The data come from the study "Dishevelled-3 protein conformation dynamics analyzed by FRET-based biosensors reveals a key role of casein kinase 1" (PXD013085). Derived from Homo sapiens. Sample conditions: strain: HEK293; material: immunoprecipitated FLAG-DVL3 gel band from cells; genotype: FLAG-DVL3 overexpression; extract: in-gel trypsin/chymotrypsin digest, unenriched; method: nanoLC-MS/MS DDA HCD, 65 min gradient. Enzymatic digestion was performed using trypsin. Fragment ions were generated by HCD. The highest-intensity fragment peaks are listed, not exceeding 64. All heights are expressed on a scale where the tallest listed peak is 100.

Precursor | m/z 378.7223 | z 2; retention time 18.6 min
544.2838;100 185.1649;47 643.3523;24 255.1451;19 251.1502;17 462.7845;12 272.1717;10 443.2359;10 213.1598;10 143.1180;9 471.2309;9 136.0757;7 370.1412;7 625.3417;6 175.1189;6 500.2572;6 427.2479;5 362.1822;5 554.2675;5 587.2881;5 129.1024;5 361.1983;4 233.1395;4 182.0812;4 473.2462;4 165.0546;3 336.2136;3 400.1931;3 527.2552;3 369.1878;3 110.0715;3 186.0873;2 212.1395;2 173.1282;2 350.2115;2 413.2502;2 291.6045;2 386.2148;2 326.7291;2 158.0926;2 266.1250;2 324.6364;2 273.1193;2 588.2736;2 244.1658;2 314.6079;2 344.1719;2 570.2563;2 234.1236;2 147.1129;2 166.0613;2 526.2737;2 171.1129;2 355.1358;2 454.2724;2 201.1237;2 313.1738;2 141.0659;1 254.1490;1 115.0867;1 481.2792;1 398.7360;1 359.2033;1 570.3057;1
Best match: IVTGNPR - 0.99
Precursor error: +1.4 ppm
Cleavages seen: 6 of 6
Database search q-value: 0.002
Precursor neutral mass: 755.430 Da
Labelled peaks: y1-NH3 (158.09), int VT-CO (173.13), y1 (175.12), a2 (185.16), int VT (201.12), b2 (213.16), y2-NH3 (255.15), y2 (272.17), int TGN (273.12), y6-H2O^2+ (313.17), y3-NH3 (369.19), y3 (386.21), y4 (443.24), y5-H2O (526.27), y5-NH3 (527.26), y5 (544.28), y6-H2O (625.34), y6 (643.35)